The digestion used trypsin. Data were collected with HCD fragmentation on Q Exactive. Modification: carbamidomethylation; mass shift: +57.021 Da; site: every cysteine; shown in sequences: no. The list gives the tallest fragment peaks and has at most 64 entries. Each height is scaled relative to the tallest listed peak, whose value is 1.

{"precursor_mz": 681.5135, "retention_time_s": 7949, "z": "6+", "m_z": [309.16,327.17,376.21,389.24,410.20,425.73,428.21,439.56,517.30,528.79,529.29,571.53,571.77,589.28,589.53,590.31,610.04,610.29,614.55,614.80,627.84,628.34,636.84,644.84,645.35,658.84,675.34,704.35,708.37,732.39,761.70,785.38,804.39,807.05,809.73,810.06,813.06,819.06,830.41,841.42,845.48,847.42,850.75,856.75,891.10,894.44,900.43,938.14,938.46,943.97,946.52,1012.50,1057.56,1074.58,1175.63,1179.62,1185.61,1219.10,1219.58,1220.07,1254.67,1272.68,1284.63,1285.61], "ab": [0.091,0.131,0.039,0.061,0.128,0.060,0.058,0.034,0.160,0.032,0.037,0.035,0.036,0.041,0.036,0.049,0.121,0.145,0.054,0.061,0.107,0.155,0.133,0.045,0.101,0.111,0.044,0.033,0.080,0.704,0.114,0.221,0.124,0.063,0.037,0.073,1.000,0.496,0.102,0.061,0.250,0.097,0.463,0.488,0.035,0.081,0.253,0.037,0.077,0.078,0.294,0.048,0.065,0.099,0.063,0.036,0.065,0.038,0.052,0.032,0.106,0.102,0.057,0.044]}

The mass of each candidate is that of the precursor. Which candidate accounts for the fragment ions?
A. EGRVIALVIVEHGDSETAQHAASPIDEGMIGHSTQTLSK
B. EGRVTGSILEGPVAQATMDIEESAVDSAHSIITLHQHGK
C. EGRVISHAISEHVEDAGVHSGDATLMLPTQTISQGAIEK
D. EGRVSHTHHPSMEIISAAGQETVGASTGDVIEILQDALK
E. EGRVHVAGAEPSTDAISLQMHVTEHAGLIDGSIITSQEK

Selected: C, EGRVISHAISEHVEDAGVHSGDATLMLPTQTISQGAIEK. Matched b and y fragment ions: 0 for A, 0 for B, 30 for C, 1 for D and 0 for E.

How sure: 0.99
Fragment assignments:
  389.24 y3
  517.30 y5
  645.35 y6
  732.39 y7
  845.48 y8
  946.52 y9
  1074.58 y10
  1175.63 y11
  1272.68 y12
  636.84 y12²⁺
  847.42 y25³⁺
  425.73 b8²⁺
  1179.62 b11
  590.31 b11²⁺
  658.84 b12²⁺
  439.56 b12³⁺
  708.37 b13²⁺
  830.41 b15²⁺
  894.44 b17²⁺
  943.97 b18²⁺
  1012.50 b19²⁺
  675.34 b19³⁺
  704.35 b20³⁺
  761.70 b22³⁺
  785.38 b23³⁺
  819.06 b24³⁺
  1284.63 b25²⁺
  856.75 b25³⁺
  900.43 b26³⁺
  938.14 b27³⁺
  628.34 y6-NH3
  1057.56 y10-NH3
  528.79 y10-H2O²⁺
  1254.67 y12-H2O
  627.84 y12-H2O²⁺
  309.16 internal PTQ-H2O
  327.17 internal PTQ
  428.21 internal PTQT
  529.29 y10-H2O²⁺+i
  938.46 b27³⁺+i